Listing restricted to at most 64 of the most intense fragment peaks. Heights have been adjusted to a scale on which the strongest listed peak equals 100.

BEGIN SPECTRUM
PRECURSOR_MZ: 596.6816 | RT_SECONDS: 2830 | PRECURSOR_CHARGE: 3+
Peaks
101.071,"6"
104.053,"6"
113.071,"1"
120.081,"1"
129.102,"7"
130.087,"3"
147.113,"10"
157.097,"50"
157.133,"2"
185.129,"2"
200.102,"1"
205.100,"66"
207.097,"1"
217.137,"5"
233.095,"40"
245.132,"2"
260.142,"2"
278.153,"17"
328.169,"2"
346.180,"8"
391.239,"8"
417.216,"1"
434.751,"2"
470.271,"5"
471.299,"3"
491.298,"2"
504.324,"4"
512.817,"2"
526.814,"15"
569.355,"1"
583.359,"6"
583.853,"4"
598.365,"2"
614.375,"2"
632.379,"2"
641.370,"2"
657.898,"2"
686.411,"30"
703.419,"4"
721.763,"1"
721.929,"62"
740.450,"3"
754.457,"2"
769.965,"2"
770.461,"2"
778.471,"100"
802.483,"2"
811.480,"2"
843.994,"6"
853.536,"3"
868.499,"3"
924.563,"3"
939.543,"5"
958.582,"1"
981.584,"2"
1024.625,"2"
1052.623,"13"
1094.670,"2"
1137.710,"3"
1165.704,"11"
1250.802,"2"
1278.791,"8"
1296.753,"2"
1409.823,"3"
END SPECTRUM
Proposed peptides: {"TMLAGSLRGVVAQLLMK": "low, 50%", "TMLAGSIRGVVAQLLMK": "low, 50%"}
The sequence fits with Ile and with Leu.
Observed mass: 1787.023 Da
Peaks accounted for (first sequence):
| m/z | ion |
|---|---|
| 101.071 | imm Q |
| 104.053 | imm M |
| 129.102 | y1-H2O |
| 130.087 | y1-NH3 |
| 147.113 | y1 |
| 157.097 | internal GV |
| 157.133 | internal LA-CO |
| 185.129 | internal LA |
| 200.102 | internal AQ |
| 205.100 | a2 |
| 217.137 | internal ML-CO |
| 233.095 | b2 |
| 245.132 | internal ML |
| 260.142 | y2-H2O |
| 278.153 | y2 |
| 328.169 | b3-H2O |
| 346.180 | b3 |
| 391.239 | y3 |
| 417.216 | b4 |
| 504.324 | y4 |
| 632.379 | y5 |
| 657.898 | y12²⁺ |
| 686.411 | y13²⁺ |
| 703.419 | y6 |
| 721.929 | y14²⁺ |
| 769.965 | y15-NH3²⁺ |
| 770.461 | y15-NH3²⁺ iso1 |
| 778.471 | y15²⁺ |
| 802.483 | y7 |
| 843.994 | y16²⁺ |
| 958.582 | y9 |

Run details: The sample originates from Akkermansia muciniphila ATCC BAA-835. The sample: strain: MucT (ATCC BAA-835); material: cells; medium: basal medium; treatment: vehicle control; time: 21 h. Protein cleavage by trypsin. Instrument: Orbitrap Exploris 480, HCD.